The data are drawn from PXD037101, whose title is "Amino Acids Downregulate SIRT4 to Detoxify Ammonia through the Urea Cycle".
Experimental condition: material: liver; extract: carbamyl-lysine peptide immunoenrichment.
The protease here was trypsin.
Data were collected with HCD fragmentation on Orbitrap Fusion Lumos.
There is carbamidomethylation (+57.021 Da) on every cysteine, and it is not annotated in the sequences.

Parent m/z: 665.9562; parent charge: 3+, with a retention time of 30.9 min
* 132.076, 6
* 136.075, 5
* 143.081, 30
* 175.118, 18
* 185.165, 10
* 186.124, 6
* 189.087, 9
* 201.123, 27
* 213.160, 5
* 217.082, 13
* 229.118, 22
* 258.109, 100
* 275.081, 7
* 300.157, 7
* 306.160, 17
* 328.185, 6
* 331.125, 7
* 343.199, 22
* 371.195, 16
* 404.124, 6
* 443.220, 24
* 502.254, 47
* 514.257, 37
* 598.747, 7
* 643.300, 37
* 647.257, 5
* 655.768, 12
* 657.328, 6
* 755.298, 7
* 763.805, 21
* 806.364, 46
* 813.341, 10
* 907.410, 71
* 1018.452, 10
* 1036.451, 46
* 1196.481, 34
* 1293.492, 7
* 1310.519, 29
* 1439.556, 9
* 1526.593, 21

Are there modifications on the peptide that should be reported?
No, there is none to report.

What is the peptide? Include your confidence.
AADLVSENCETYEAHMR (confident, 99%)

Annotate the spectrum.
136.08 [Imm-Y], 143.08 [b2], 175.12 [y1], 185.17 [internal LV-CO], 189.09 [internal SE-CO], 201.12 [internal DL-CO], 213.16 [internal LV], 217.08 [internal SE], 229.12 [internal DL], 258.11 [b3], 275.08 [internal NC], 300.16 [internal ADL], 306.16 [y2], 328.19 [internal DLV], 331.13 [internal SEN], 343.20 [a4], 371.20 [b4], 404.12 [internal ENC], 443.22 [y3], 514.26 [y4], 598.75 [y9++], 643.30 [y5], 647.26 [y10-NH3++], 655.77 [y10++], 755.30 [y12-NH3++], 763.81 [y12++], 806.36 [y6], 813.34 [y13++], 907.41 [y7], 1018.45 [y8-H2O], 1036.45 [y8], 1196.48 [y9], 1293.49 [y10-NH3], 1310.52 [y10], 1439.56 [y11], 1526.59 [y12]